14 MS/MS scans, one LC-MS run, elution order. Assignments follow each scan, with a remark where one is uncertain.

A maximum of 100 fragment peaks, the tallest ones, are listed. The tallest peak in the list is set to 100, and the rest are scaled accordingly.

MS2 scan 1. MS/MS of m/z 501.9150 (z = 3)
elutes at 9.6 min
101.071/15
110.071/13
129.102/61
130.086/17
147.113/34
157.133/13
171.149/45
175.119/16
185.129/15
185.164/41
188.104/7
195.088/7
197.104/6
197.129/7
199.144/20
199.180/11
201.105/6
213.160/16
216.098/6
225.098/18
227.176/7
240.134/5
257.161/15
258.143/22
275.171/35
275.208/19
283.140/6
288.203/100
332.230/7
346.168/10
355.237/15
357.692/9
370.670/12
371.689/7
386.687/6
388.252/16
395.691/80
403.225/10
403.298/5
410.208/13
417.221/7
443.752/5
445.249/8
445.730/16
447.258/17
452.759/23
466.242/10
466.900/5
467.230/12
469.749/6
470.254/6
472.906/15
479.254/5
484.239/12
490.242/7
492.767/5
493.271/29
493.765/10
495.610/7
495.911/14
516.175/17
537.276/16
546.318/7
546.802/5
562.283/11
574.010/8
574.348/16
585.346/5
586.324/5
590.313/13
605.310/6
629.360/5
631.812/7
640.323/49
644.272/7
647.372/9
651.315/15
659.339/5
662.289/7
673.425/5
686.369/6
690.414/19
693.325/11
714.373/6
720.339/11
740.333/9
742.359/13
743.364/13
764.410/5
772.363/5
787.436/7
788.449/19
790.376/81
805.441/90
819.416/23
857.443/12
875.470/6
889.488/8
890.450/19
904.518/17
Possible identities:
1. SHTREELNAQYR (0.90)
Chemical formula: C62H98N22O22 | Calculated mass: 1502.7226 Da | Mass error: +0.4 ppm | Neutral mass: 1502.723 Da
Peak annotations: y10++ (640.323); b2 (225.098); y4 (537.276); y1 (175.119); y11+++ (472.906); imm Q (101.071); y5 (651.315); prec-H2O+++ (495.911); imm H (110.071); b6++ (370.670); b8++ (484.239); y3 (466.242); b6 (740.333); y10-NH3++ (631.812); a2 (197.104); y6 (764.410)

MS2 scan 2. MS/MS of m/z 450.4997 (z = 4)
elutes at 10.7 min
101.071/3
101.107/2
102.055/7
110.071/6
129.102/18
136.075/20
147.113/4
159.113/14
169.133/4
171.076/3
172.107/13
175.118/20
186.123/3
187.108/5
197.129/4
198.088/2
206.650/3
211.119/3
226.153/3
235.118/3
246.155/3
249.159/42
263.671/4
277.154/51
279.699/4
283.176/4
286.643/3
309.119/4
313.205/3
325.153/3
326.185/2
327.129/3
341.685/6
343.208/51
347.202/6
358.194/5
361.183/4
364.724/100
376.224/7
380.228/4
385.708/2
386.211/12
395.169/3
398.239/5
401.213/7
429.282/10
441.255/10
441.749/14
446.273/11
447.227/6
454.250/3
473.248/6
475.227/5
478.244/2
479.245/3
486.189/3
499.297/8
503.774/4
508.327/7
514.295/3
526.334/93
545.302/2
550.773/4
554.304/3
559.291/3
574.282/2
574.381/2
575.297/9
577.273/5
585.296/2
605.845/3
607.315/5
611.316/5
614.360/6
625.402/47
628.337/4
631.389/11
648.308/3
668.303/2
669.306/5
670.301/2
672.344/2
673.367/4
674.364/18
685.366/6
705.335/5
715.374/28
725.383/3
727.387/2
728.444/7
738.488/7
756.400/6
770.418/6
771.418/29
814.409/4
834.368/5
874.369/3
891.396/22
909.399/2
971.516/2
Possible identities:
1. KKSIELDRTVGPNGER (0.90)
Chemical formula: C75H131N25O26 | Calculated mass: 1797.9697 Da | Mass error: -0.0 ppm | Neutral mass: 1797.970 Da
Peak annotations: y1 (175.118); b2++ (129.102); imm E (102.055); b11++ (614.360); y4 (475.227); y11++ (607.315); y3 (361.183); y10++ (550.773); b11-NH3++ (605.845); y5++ (286.643); a1 (101.107)
Probable co-eluting peptide: ESQLHAGEGVPAR/3 at m/z 450.90, with y2 (246.155); y3 (343.208); y5 (499.297); y6 (628.337); y7 (685.366); y8 (756.400); b9 (909.399)

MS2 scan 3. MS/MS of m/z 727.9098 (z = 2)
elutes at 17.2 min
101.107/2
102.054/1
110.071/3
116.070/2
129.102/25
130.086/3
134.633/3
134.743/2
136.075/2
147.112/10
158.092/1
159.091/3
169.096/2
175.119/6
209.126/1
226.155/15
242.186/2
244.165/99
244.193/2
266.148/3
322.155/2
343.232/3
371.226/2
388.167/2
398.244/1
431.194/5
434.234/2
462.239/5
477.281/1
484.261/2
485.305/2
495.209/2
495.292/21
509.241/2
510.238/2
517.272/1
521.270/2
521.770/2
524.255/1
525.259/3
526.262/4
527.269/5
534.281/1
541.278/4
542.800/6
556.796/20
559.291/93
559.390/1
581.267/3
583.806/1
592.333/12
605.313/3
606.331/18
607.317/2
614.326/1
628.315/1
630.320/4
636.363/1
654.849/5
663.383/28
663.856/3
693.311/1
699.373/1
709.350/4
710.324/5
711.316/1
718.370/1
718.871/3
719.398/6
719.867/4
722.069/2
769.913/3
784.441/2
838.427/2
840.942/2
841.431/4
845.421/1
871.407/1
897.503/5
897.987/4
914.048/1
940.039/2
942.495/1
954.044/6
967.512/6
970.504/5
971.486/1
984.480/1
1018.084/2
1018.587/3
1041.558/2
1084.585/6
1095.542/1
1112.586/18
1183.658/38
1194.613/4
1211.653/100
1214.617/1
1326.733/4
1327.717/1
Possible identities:
1. KLEWARGEAAVPK (0.99)
Chemical formula: C66H107N19O18 | Calculated mass: 1453.8041 Da | Mass error: +0.6 ppm | Neutral mass: 1453.805 Da
Peak annotations: b11 (1211.653); y2 (244.165); a11 (1183.658); y1-H2O (129.102); b10++ (556.796); b11++ (606.331); b10 (1112.586); y2-H2O (226.155); y1 (147.112); prec-NH3++ (719.398); y10++ (542.800); y10 (1084.585); b8 (970.504); b12++ (654.849); y12 (1326.733); b11-NH3 (1194.613); y3 (343.232); y12++ (663.856); imm W (159.091); y1-NH3 (130.086); b9 (1041.558); b2 (242.186); y11++ (607.317); b9++ 13C (521.770); a1 (101.107); b6 (784.441); b3 (371.226); y5 (485.305); b9++ (521.270); y10-NH3++ (534.281); imm E (102.054); b10-NH3 (1095.542)

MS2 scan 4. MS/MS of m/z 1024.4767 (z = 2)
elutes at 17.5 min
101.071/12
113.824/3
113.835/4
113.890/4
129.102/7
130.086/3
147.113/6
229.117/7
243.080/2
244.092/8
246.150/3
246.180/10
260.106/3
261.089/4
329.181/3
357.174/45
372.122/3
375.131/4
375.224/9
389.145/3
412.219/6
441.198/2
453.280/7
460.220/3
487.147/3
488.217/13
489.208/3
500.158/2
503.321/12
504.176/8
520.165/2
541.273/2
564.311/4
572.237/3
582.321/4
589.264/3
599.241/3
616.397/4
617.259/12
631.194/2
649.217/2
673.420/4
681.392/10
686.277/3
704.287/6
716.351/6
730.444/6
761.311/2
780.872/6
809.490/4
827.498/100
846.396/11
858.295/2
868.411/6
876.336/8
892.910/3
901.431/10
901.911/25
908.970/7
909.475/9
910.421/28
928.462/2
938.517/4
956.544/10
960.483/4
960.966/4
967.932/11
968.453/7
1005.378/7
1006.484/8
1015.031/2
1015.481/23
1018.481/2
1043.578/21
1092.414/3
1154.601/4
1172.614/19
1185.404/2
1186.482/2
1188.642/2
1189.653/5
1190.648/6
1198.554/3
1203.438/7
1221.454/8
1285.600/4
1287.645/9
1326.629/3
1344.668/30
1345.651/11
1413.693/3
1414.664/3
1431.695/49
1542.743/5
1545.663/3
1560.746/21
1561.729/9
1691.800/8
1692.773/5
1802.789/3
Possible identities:
1. LDQMESGDESEPGGLKEVK (0.99)
Chemical formula: C84H138N22O35S | Calculated mass: 2046.9416 Da | Mass error: -1.3 ppm | Neutral mass: 2046.939 Da
Peak annotations: y8 (827.498); y14 (1431.695); b3 (357.174); y13 (1344.668); y17++ (910.421); y17-NH3++ (901.911); prec-H2O++ (1015.481); y15 (1560.746); y10 (1043.578); y11 (1172.614); b4 (488.217); b5 (617.259); y4 (503.321); imm Q (101.071); y16++ (846.396); y18++ (967.932); y17-H2O++ (901.431); y9 (956.544); y2 (246.180); y3 (375.224); y12 (1287.645); b8 (876.336); int DQME (504.176); y16 (1691.800); int DQ (244.092); b11 (1221.454); y1-H2O (129.102); b11-H2O (1203.438); b2 (229.117); b9 (1005.378); int PGGLK (453.280); y7 (730.444); y1 (147.113); y15++ (780.872); y14++ (716.351); b6 (704.287); y15-H2O (1542.743); y6 (673.420); int PGGLKE (582.321); y9-H2O (938.517); int ME (261.089); y11-H2O (1154.601); int DQM (375.131); y5 (616.397); y8-H2O (809.490); a4 (460.220); b10 (1092.414); y14-H2O (1413.693); y13-H2O (1326.629); b17 (1802.789); b6-H2O (686.277); y1-NH3 (130.086); b5-H2O (599.241); a5 (589.264); y14-NH3 (1414.664); int QM (260.106); b15 (1545.663); a3 (329.181); b7 (761.311); int ME-H2O (243.080)

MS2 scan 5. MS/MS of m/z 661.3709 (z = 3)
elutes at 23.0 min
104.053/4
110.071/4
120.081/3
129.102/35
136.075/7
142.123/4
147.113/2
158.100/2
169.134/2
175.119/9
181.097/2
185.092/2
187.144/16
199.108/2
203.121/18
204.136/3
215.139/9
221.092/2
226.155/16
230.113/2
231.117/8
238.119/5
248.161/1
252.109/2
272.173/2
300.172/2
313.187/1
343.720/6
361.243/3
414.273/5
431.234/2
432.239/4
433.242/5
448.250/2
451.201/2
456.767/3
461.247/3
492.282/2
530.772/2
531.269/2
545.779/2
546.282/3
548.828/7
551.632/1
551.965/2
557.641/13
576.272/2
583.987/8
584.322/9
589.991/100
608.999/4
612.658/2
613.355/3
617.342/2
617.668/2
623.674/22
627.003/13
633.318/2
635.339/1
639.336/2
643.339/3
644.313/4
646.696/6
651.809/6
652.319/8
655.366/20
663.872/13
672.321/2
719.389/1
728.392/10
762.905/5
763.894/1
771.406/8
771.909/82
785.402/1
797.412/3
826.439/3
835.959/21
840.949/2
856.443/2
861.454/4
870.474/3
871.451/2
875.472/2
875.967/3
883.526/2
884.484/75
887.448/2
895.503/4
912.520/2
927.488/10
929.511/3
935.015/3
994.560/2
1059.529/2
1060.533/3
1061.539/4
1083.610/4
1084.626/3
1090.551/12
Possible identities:
1. ITPKSETELAPEERLLR (0.99)
Chemical formula: C86H148N24O29 | Calculated mass: 1981.0844 Da | Mass error: +3.3 ppm | Neutral mass: 1981.091 Da
Peak annotations: y15+++ (589.991); y13++ (771.909); y15++ (884.484); y16+++ (623.674); y14++ (835.959); prec-H2O+++ (655.366); a2 (187.144); int PK (226.155); y14+++ (557.641); y11++ (663.872); y12++ (728.392); y1 (175.119); b2 (215.139); b11++ (584.322); y9++ (548.828); y5++ (343.720); y13-H2O++ (762.905); y7-NH3 (895.503); y15-NH3++ (875.967); y7++ (456.767); y16++ (935.015); y10++ (613.355); b6-NH3 (639.336); y7 (912.520); y8++ (492.282); y15-H2O++ (875.472); int TP-H2O (181.097); int TP (199.108); int PKSETE (672.321); y7-NH3++ (448.250); y12-H2O++ (719.389); int PKS (313.187)

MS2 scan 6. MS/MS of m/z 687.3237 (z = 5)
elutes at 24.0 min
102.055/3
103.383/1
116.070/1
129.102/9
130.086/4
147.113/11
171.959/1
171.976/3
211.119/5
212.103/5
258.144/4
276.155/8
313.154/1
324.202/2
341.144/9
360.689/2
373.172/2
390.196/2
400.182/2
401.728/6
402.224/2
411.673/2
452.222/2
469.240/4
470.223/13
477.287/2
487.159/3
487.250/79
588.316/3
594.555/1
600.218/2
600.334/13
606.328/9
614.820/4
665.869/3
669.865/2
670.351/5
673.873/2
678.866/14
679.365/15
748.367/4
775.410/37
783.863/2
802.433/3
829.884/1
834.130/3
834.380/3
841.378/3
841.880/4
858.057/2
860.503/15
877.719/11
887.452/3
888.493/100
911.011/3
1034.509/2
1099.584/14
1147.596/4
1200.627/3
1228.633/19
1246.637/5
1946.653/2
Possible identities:
1. VEDRTFICSEKEEDAGPTNHWADPVEMKAK (0.90)
Chemical formula: C147H226N40O51S2 | Calculated mass: 3431.5762 Da | Mass error: +1.7 ppm | Neutral mass: 3431.582 Da
Peak annotations: y1 (147.113); b23+++ (877.719); y1-H2O (129.102); y5 (606.328); y7++ (401.728); b6 (748.367); y1-NH3 (130.086); b14++ 13C (841.880); b14++ (841.378); imm E (102.055); y5-H2O (588.316); b13++ (783.863); y4 (477.287); y23+++ (858.057)
Probable co-eluting peptide: ARLFGTEIPNEK/2 at m/z 687.87, with y2 (276.155); y3 (390.196); y4 (487.250); y5 (600.334); b7 (775.410); y8 (887.452); b8 (888.493); b10 (1099.584); y10 (1147.596); b11 (1228.633)

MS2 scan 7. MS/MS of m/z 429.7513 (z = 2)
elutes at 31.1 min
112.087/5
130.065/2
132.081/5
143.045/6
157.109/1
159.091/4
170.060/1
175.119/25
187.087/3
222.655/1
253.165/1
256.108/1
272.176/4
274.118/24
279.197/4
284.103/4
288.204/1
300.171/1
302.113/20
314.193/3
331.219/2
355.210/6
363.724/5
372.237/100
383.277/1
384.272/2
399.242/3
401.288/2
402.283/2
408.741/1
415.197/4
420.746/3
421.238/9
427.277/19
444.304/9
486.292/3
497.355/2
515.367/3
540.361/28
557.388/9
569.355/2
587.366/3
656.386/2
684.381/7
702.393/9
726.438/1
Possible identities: unassigned
Neutral mass: 857.488 Da

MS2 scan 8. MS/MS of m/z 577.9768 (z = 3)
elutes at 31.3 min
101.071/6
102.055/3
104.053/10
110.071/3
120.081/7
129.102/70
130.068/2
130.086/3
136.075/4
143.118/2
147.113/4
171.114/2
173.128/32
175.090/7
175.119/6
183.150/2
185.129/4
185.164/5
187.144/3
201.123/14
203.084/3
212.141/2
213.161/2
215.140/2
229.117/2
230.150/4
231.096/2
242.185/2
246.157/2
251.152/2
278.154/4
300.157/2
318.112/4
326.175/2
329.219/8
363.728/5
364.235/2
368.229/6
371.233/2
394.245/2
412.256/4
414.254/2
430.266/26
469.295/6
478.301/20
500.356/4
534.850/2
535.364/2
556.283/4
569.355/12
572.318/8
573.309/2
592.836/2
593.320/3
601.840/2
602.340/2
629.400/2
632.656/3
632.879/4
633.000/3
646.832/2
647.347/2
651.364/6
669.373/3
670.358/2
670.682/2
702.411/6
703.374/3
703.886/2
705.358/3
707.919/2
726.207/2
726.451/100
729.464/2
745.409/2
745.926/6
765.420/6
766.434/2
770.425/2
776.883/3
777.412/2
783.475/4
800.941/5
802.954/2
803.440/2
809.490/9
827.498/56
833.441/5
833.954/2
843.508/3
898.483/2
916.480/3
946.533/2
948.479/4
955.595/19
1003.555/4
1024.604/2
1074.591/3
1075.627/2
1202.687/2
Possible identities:
1. MADIVQAGLKAGALDMK (0.90)
Chemical formula: C74H130N20O23S2 | Calculated mass: 1730.9059 Da | Mass error: +1.5 ppm | Neutral mass: 1730.909 Da
Peak annotations: y1-H2O (129.102); imm M (104.053); a2 (175.090); y15++ (765.420); y13++ (651.364); imm Q (101.071); y16++ (800.941); y8 (833.441); y1 (147.113); y2 (278.154); y10 (1003.555); b3 (318.112); y11 (1074.591); b2 (203.084); y7 (705.358); y12-NH3++ (593.320); y1-NH3 (130.086); y12++ 13C (602.340); y12++ (601.840); y9 (946.533); y14++ (707.919); y12-H2O++ (592.836)

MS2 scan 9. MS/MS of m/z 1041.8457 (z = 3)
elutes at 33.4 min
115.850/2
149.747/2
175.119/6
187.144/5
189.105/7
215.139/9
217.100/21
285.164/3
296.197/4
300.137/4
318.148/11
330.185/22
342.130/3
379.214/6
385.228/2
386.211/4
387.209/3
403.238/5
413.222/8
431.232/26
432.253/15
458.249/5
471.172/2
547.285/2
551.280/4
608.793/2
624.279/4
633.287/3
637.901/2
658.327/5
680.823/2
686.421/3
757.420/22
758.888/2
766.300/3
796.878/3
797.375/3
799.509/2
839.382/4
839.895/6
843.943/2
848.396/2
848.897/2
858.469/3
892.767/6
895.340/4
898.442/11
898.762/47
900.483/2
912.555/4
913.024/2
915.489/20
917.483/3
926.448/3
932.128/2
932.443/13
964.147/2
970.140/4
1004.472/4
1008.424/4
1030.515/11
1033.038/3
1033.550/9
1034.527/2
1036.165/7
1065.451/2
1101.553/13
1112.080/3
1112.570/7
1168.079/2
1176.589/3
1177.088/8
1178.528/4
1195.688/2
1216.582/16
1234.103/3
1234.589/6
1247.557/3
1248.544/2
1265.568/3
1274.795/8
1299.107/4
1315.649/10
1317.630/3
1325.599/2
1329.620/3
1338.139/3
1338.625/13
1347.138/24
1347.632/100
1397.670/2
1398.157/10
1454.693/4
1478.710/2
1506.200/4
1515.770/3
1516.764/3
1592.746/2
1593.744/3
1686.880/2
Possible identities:
1. ICLTPEDEGTHELGLSIVDADGTPLDKER (0.99)
Chemical formula: C132H215N35O50S | Calculated mass: 3122.5078 Da | Mass error: +2.4 ppm | Neutral mass: 3122.515 Da
Peak annotations: b4 (431.232); y25++ (1347.138); y6 (757.420); b3 (330.185); b2 (217.100); y8 (915.489); y11 (1216.582); y3 (432.253); y25-NH3++ (1338.625); y10 (1101.553); y9 (1030.515); int CLT (318.148); y12 (1315.649); int LT (215.139); b4-H2O (413.222); y22++ 13C (1177.088); prec-NH3+++ (1036.165); a2 (189.105); y1 (175.119); y6++ (379.214); y8++ (458.249); int LT-CO (187.144); a4 (403.238); y12++ (658.327); y10++ (551.280); int CLT-H2O (300.137); y25-H2O++ (1338.139); y22++ (1176.589); int PED (342.130); y7 (858.469); y14 13C (1516.764); y23++ (1234.103); y19++ (1033.038); y14 (1515.770); y11++ (608.793); y4 (547.285); y22-NH3++ (1168.079); b16++ 13C (848.897); y26++ (1397.670); b16++ (848.396); int PEDE (471.172)

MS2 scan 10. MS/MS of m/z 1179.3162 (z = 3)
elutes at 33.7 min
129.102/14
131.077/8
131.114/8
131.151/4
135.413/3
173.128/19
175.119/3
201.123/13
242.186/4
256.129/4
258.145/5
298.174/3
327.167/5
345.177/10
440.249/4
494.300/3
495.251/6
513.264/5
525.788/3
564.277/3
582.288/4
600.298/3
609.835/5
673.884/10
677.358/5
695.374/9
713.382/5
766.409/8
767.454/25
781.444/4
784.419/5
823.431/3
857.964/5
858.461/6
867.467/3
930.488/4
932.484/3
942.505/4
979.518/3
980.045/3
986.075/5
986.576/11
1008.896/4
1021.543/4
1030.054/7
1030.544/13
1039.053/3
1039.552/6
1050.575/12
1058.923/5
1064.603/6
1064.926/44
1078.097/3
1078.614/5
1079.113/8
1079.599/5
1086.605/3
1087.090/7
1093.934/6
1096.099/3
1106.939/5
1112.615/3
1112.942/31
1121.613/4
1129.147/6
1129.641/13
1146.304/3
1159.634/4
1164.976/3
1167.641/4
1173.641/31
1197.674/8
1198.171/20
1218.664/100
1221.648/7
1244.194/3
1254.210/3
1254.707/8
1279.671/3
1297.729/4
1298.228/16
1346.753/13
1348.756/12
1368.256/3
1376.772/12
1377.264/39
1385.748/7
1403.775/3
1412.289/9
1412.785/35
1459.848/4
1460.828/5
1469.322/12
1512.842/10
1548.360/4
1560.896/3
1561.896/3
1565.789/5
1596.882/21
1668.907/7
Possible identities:
1. TVGSPASLAGTSLHTGQPVTLTLKPAPADFGIKFR (0.99)
Chemical formula: C160H259N43O47 | Calculated mass: 3534.9199 Da | Mass error: +2.0 ppm | Neutral mass: 3534.927 Da
Peak annotations: y11 (1218.664); prec-NH3+++ (1173.641); y6 (767.454); y22++ 13C (1198.171); a2 (173.128); b2 (201.123); b22-NH3++ (1030.544); y21++ 13C (1129.641); y12 (1346.753); y9 (1050.575); y26++ (1376.772); y18++ 13C (986.576); y12++ (673.884); b4 (345.177); b8-H2O (695.374); y27++ (1412.289); y23++ 13C (1254.707); b9-H2O (766.409); y22++ (1197.674); y20++ 13C (1079.113); b22-H2O++ (1030.054); b23-NH3++ (1087.090); b6-H2O (495.251); b22++ 13C (1039.552); y21++ (1129.147); b17 (1565.789); y18++ (986.075); b8 (713.382); b9 (784.419); b6 (513.264); y20++ (1078.614); b3 (258.145); y11++ (609.835); b4-H2O (327.167); b7-H2O (582.288); y13 (1459.848); int LK (242.186); y24++ (1297.729); int PASLA (440.249); b24++ (1159.634); int SPA (256.129); y10 (1121.613); b10-H2O (823.431); y1 (175.119); b22++ (1039.053); y14 13C (1561.896); b14 (1279.671); y27-NH3++ (1403.775); y23++ (1254.210); y14 (1560.896); y26-NH3++ (1368.256); y33+++ (1112.615); b21-H2O++ (979.518); int PVT (298.174); y9++ (525.788); b7 (600.298)

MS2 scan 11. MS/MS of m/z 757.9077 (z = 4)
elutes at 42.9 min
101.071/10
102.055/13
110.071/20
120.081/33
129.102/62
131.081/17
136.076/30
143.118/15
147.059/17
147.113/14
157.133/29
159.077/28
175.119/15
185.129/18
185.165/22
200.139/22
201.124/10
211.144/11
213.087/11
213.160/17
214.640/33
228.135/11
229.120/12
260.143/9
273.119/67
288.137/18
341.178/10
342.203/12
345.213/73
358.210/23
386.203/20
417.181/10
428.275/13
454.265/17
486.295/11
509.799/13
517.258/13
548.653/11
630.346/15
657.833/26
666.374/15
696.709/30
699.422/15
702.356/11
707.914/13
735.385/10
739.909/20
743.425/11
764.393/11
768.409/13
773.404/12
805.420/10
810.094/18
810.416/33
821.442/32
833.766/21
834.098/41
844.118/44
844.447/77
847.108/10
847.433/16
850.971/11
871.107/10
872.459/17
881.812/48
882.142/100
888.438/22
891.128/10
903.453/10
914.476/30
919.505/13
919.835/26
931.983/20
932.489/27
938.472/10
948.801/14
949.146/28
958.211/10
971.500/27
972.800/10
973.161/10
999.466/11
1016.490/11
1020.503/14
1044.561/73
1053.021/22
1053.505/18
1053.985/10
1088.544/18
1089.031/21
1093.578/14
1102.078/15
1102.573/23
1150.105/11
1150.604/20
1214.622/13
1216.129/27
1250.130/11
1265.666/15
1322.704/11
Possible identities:
1. TGNILVEVDPKYFRPAEVEQLLGDPTK (0.99)
Chemical formula: C137H218N34O43 | Calculated mass: 3027.5917 Da | Mass error: +3.3 ppm | Neutral mass: 3027.602 Da
Peak annotations: y23+++ 13C (882.142); y22+++ 13C (844.447); y18++ (1044.561); y3 (345.213); b3 (273.119); y1-H2O (129.102); y23+++ (881.812); y22+++ (844.118); imm F (120.081); imm Y (136.076); y18+++ (696.709); b2 (159.077); y21++ (1216.129); y16++ 13C (932.489); y24+++ 13C (919.835); y19++ 13C (1102.573); a4 (358.210); b4 (386.203); y16++ (931.983); a2 (131.081); y22++ (1265.666); y19++ (1102.078); y6 (630.346); y1 (147.113); y5 (517.258); y24+++ (919.505); imm E (102.055); y14-NH3++ (768.409); int LVE (342.203); y7 (743.425); imm Q (101.071)
Probable co-eluting peptide: MNKVLIPTKLSDVAANTLKTAGYEVIQDADTPLEK/5 at m/z 758.21, with y4 (486.295); b6 (699.422); y7 (773.404); y9 (1016.490)

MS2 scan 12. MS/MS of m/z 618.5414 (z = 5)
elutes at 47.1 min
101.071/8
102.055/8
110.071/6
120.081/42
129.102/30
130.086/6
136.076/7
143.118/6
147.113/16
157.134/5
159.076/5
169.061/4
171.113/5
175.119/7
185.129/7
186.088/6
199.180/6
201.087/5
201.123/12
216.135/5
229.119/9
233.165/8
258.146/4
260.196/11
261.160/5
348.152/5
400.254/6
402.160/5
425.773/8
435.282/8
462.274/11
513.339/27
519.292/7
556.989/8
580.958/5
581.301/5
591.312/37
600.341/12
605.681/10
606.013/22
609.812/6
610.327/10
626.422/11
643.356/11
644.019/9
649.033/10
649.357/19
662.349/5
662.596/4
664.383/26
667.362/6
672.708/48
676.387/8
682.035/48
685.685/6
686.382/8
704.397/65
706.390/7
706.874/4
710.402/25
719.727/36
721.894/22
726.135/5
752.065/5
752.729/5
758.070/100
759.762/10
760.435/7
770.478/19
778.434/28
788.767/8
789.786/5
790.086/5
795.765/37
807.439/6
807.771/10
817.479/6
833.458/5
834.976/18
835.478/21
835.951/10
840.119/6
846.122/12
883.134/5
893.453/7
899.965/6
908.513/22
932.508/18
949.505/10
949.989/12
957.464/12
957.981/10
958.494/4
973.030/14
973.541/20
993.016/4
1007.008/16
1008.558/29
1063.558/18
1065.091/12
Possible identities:
1. KGIYELLDINDTLRDMITDRAPSVVLK (0.90)
Chemical formula: C136H230N36O43S | Calculated mass: 3087.6638 Da | Mass error: +2.2 ppm | Neutral mass: 3087.671 Da
Peak annotations: y20+++ (758.070); b6 (704.397); y18+++ (682.035); b5 (591.312); y21+++ (795.765); y19+++ (719.727); y1-H2O (129.102); y16+++ 13C (606.013); b8 (932.508); y1 (147.113); b4 (462.274); y2 (260.196); y16+++ (605.681); y17+++ (644.019); imm E (102.055); b6-H2O (686.382); y8++ (435.282); imm Y (136.076); y1-NH3 (130.086); b7 (817.479); y22+++ (833.458)

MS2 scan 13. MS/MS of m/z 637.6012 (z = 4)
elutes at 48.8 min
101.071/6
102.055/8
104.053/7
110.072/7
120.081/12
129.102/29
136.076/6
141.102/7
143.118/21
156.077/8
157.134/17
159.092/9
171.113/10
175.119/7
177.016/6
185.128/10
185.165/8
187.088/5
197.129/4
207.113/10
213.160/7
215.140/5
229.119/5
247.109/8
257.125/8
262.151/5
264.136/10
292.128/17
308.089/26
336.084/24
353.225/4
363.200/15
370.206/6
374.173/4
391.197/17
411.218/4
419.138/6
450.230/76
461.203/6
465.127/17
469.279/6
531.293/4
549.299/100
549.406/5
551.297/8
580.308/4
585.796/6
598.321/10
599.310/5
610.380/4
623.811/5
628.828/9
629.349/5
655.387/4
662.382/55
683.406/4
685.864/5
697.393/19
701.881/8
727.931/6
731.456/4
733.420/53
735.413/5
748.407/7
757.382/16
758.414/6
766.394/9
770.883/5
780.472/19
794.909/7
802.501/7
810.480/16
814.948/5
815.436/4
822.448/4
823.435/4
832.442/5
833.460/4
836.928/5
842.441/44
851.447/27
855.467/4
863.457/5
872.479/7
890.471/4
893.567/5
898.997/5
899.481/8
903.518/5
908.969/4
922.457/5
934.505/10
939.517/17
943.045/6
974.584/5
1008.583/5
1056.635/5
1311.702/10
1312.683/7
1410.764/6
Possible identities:
1. QYVSSEDIPRVLSGLGIAIVSTSR (0.99)
Chemical formula: C111H187N31O37 | Calculated mass: 2546.3704 Da | Mass error: +2.1 ppm | Neutral mass: 2546.376 Da
Peak annotations: y5 (549.299); y4 (450.230); y6 (662.382); y7 (733.420); b16-H2O++ (842.441); b16++ (851.447); int GL-CO (143.118); b3 (391.197); b2 (292.128); int IA-CO (157.134); b14-H2O++ (757.382); y3 (363.200); int GL (171.113); int IA (185.128); b18-H2O++ (934.505); a2 (264.136); b14++ (766.394); b17-NH3++ (899.481); imm E (102.055); int VL-CO (185.165); y1 (175.119); int VL (213.160); a1 (101.071); imm Y (136.076); int SSED (419.138); b4-NH3 (461.203); y9 (903.518); int DI (229.119); y2 (262.151); b3-NH3 (374.173); y5-H2O (531.293)

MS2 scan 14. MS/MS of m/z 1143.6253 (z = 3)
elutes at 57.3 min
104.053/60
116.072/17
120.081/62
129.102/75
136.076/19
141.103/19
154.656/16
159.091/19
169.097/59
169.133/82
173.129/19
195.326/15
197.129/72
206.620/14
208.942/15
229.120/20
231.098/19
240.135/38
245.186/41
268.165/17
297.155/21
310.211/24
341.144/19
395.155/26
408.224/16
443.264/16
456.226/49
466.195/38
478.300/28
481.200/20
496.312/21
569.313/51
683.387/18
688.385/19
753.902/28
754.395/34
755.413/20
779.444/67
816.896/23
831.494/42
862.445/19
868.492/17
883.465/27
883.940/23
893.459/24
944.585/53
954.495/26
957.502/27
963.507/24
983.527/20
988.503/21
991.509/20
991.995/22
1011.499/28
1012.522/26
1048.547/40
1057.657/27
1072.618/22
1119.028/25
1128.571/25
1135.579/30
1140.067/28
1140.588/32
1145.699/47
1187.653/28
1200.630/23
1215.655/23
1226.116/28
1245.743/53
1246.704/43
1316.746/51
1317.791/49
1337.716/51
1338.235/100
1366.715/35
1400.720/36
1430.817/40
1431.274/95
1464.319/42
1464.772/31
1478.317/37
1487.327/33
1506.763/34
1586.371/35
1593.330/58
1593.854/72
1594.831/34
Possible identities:
1. AGMPVISVPNRVTEQADFSLATSIIRSLTELL (0.90)
Chemical formula: C151H254N40O48S | Calculated mass: 3427.8385 Da | Mass error: +4.5 ppm | Neutral mass: 3427.854 Da
Peak annotations: imm F (120.081); imm M (104.053); y11 (1245.743); y8 (944.585); y24++ (1337.716); b6 (569.313); b5 (456.226); y7 (831.494); y2 (245.186); b20-NH3++ (1048.547); y27-H2O++ (1478.317); y27++ (1487.327); b17++ (883.465); y9 (1057.657); int PVI (310.211); b19-NH3++ (991.995); int PVISV (496.312); b19-H2O++ (991.509); b8 (755.413)

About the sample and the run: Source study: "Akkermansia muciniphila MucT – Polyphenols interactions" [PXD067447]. The sample was prepared from Akkermansia muciniphila ATCC BAA-835. Conditions of this sample: strain: MucT (ATCC BAA-835); material: cells; medium: basal medium; treatment: vehicle control; time: 21 h. Digest: trypsin. Spectra from Orbitrap Exploris 480, fragmentation method HCD.